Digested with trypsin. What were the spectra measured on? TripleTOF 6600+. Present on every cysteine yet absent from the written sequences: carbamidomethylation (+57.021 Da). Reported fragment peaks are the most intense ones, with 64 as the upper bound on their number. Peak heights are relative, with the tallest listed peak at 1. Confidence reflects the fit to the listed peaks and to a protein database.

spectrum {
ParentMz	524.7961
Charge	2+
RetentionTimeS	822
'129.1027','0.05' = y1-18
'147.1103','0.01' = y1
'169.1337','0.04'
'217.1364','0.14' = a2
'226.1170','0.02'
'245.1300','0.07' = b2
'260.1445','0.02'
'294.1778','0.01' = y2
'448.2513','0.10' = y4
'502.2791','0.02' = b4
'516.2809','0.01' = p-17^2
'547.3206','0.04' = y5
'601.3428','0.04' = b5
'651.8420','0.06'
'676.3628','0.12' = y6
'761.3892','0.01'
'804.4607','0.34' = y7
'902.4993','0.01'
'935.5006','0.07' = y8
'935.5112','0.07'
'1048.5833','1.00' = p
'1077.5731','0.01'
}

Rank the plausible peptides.
IMKEVPGFK (confident, 99%)

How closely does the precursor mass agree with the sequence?
Calculated m/z: 524.7966; error: -1.0 ppm.